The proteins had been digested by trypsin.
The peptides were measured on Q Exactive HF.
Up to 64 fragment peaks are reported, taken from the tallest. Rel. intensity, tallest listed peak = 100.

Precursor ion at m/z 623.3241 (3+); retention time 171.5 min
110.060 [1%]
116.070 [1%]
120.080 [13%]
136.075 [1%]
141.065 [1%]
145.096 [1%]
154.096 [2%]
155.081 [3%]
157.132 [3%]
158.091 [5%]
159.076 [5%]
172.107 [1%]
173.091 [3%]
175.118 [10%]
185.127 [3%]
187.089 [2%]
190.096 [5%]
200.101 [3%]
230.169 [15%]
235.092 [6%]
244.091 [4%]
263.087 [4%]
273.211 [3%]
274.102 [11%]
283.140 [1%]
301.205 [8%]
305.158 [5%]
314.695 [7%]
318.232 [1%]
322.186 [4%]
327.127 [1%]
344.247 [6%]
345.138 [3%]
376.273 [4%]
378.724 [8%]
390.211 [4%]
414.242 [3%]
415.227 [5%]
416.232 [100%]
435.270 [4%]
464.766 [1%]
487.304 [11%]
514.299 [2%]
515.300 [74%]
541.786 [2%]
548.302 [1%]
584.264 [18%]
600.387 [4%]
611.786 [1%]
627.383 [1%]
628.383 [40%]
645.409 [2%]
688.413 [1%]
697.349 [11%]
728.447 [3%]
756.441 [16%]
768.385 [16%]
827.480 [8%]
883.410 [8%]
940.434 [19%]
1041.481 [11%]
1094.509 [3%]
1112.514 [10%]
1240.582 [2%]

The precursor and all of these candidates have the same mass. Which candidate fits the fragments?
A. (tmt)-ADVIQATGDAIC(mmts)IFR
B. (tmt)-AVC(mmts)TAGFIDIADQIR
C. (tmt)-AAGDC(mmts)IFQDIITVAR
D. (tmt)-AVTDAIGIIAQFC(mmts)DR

Option A, (tmt)-ADVIQATGDAIC(mmts)IFR. Count the b and y ions that match: 17 for A, 2 for B, 2 for C and 2 for D.

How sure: 0.99
Assignments:
- y1, 175.118
- y2, 322.186
- y3, 435.270
- y4, 584.264
- y5, 697.349
- y6, 768.385
- y7, 883.410
- y8, 940.434
- y9, 1041.481
- y10, 1112.514
- y11, 1240.582
- b1, 301.205
- b2, 416.232
- b3, 515.300
- b4, 628.383
- b5, 756.441
- b6, 827.480
- y1-NH3, 158.091
- y2-NH3, 305.158
- y10-H2O, 1094.509
- y11-H2O++, 611.786
- a1, 273.211
- a3, 487.304
- a4, 600.387
- a5, 728.447
- TG-H2O internal, 141.065
- AT-CO internal, 145.096
- AT-H2O internal, 155.081
- AI-CO internal, 157.132
- TG internal, 159.076
- QA-CO internal, 172.107
- AT internal, 173.091
- AI internal, 185.127
- QA internal, 200.101
- IC(mmts)-CO internal, 235.092
- GDA internal, 244.091
- IC(mmts) internal, 263.087
- TGD internal, 274.102
- ATGD internal, 345.138
- imm. F, 120.080
- cleaved tag, 230.169